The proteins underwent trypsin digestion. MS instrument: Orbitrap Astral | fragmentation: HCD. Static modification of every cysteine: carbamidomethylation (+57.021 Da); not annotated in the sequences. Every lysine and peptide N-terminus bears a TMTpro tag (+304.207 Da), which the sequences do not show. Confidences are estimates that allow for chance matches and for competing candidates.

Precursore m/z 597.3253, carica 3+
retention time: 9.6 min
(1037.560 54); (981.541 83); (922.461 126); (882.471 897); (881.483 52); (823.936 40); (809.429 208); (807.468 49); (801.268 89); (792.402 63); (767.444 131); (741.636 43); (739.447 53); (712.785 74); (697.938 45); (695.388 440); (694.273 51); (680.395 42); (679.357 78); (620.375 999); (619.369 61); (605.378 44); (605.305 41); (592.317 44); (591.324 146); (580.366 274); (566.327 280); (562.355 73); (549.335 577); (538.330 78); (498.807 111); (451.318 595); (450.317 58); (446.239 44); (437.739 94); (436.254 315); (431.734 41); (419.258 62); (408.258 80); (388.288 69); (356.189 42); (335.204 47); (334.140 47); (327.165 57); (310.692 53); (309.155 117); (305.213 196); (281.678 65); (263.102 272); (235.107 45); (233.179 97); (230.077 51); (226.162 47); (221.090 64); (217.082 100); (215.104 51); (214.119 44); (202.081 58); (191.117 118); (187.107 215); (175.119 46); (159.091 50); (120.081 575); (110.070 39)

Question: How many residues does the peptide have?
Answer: The peptide has 10 residues.

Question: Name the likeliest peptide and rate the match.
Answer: MLAFDVNDEK, firm

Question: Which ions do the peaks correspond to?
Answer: 451.318 [y1 +K], 226.162 [y1(2+)], 580.366 [y2 +E], 695.388 [y3 +D], 809.429 [y4 +N], 436.254 [b1 +M], 549.335 [b2 +L], 620.375 [b3 +A], 767.444 [b4 +F], 882.471 [b5 +D], 981.541 [b6 +V], 562.355 [y2-H2O], 281.678 [y2-H2O(2+)], 792.402 [y4-NH3], 446.239 [y5-NH3(2+)], 408.258 [a1], 739.447 [a4], 591.324 [precursor-H2O(3+)], 187.107 [internal DV-CO], 202.081 [internal ND-CO], 214.119 [internal VN], 215.104 [internal DV], 230.077 [internal ND], 235.107 [internal FD-CO], 263.102 [internal FD], 334.140 [internal AFD], 120.081 [Imm-F], 305.213 [intact tag]

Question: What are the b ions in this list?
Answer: b1, b2, b3, b4, b5 and b6.

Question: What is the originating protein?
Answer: Alpha-1-acid glycoprotein 1 (ORM1, P02763), residues 129 to 138.

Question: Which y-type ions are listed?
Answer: y1, y2, y3 and y4.